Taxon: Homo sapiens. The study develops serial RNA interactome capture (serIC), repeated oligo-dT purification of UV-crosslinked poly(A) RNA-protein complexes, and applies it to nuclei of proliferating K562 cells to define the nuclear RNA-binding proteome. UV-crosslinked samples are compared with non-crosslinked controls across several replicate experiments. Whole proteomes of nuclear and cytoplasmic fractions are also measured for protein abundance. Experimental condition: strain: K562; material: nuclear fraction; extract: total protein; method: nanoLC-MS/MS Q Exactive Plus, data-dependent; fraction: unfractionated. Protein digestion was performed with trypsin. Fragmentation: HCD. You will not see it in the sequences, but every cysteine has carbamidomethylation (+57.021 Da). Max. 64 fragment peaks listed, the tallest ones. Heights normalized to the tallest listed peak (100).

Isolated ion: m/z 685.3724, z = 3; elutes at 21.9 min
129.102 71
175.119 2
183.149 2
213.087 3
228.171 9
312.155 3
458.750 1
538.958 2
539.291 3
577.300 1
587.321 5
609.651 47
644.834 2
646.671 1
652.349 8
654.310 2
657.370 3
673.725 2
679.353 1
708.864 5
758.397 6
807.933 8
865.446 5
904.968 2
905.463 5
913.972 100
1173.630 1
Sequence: VKPDVVQDKETERNLQR
Match probability: 99%
Mods: none
Chemical formula: C86H148N28O30
Calculated mass: 2053.0916 Da
Matched intensity: 72%
Bond coverage: 10 of 16
Protein match: RRP15-like protein (RRP15, Q9Y3B9)
Species: Homo sapiens
Residues whose order the peaks leave open: K9-E10, T11-Q16
What each peak is: 175.12 (y(1)) | 458.75 (y(7)++) | 1173.63 (y(9)) | 587.32 (y(9)++) | 644.83 (y(10)++) | 708.86 (y(11)++) | 758.40 (y(12)++) | 807.93 (y(13)++) | 865.45 (y(14)++) | 577.30 (y(14)+++) | 913.97 (y(15)++) | 609.65 (y(15)+++) | 652.35 (y(16)+++) | 228.17 (b(2)) | 904.97 (y(15)-H2O++) | 905.46 (y(15)-NH3++) | 213.09 (int. PD) | 312.16 (int. PDV) | 654.31 (int. PDVVQD)